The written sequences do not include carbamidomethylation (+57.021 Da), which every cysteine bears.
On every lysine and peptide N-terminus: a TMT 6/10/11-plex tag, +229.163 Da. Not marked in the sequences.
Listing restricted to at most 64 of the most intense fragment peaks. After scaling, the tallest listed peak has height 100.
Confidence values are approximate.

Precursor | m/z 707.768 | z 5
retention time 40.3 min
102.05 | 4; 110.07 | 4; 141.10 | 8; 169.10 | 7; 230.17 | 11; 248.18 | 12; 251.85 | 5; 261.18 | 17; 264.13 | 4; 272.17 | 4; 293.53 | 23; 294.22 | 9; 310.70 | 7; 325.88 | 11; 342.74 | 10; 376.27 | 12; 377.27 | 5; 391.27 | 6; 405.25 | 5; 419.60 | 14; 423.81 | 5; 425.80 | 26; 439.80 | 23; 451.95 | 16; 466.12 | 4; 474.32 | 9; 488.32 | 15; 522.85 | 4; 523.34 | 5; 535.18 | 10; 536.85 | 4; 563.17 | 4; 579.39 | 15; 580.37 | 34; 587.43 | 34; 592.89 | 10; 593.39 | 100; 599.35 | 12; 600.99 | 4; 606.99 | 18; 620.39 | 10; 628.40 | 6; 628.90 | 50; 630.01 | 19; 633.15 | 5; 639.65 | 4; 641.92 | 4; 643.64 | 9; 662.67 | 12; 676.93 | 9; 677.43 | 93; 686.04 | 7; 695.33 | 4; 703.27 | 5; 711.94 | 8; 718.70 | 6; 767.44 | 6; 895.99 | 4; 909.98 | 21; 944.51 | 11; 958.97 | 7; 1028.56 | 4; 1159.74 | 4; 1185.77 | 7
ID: KPPPPPIPAPS(ph)DS(ph)DS(ph)PPPSELKK
Assignment confidence: good, 90%
PTMs: phosphorylation on S11, phosphorylation on S13 and phosphorylation on S15 | Elemental formula: C140[13C]16H255N30[15N]4O51P3 | Explained intensity: 59% | Bonds covered: 14 of 22 | Organism: Danio rerio | Observed mass: 3533.804 Da | Order not fixed by the main ion series: P10-S15, P18-E20, L21-K22
Peak annotations: y1 at 376.27, y3++ at 423.81, y6 at 1159.74, y6++ at 580.37, y7++ at 628.90, y7+++ at 419.60, y8+++ at 451.95, b1 at 587.43, b1++ at 294.22, b2++ at 342.74, b3++ at 391.27, b4++ at 439.80, b5++ at 488.32, b6++ at 536.85, b7 at 1185.77, b7++ at 593.39, b8++ at 641.92, b9++ at 677.43, y9-H3PO4++ at 711.94, internal PA-CO at 141.10, internal PA at 169.10, internal PPPI at 405.25, internal PPPPPI at 599.35, immonium E at 102.05, cleaved tag at 230.17

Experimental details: Derived from Danio rerio. Experimental condition: material: liver; extract: IMAC phosphopeptide enrichment; tmt mix: wild type and elovl6 knockout livers. Protease for the digest: trypsin. Measured on Q Exactive Plus (HCD).